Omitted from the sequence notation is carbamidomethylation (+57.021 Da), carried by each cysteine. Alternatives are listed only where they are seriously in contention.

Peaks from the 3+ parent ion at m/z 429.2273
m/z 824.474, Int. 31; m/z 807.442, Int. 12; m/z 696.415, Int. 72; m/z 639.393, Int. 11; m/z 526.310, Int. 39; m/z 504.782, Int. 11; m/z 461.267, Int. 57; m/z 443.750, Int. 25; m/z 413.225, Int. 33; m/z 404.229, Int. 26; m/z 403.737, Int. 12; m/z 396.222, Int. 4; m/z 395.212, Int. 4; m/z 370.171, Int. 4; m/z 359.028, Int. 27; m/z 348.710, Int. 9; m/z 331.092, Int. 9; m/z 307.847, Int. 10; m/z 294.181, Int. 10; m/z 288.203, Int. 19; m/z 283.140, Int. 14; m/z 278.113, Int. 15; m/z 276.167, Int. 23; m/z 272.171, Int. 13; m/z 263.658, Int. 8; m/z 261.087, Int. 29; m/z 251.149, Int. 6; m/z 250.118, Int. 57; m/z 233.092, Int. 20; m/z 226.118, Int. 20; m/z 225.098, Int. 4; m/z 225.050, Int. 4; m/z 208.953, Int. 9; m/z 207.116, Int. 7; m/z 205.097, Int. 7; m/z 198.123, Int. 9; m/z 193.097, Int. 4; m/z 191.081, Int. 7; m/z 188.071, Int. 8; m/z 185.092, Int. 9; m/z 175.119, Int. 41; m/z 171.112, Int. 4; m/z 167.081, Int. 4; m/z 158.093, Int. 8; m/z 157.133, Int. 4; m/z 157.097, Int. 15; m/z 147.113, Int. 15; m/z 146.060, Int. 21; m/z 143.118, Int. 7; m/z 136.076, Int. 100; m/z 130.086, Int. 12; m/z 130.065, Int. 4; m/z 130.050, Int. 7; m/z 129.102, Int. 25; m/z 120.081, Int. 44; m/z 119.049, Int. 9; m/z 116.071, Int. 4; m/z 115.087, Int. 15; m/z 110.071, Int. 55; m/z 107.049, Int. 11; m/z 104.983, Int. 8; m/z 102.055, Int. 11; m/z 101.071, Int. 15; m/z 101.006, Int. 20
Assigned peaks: 175.119 y1 +R | 276.167 y2 +T | 413.225 y3 +H | 207.116 y3++ | 526.310 y4 +L | 263.658 y4++ | 639.393 y5 +I | 696.415 y6 +G | 348.710 y6++ | 824.474 y7 +Q | 461.267 y8++ +P | 307.847 y8+++ | 504.782 y9++ +S | 278.113 b2 +NY | 158.093 y1-NH3 | 395.212 y3-H2O | 807.442 y7-NH3 | 403.737 y7-H2O++ | 404.229 y7-NH3++ | 261.087 b2-NH3 | 250.118 a2 | 143.118 internal GI-CO | 157.097 internal SP-CO | 167.081 internal SP-H2O | 171.112 internal GI | 185.092 internal SP | 198.123 internal PQ-CO | 226.118 internal PQ | 251.149 internal LH | 283.140 internal PQG | 370.171 internal SPQG | 396.222 internal PQGI | 101.071 immonium Q | 110.071 immonium H | 136.076 immonium Y
Match: NYSPQGILHTR, 99%
Explained intensity: 68%; Protein's organism: Homo sapiens; Measured neutral mass: 1284.660 Da

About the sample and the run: The sample derives from Homo sapiens. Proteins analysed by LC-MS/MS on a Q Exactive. Recorded for this sample: method: Q Exactive, LC-MS/MS. Fragmentation used: HCD.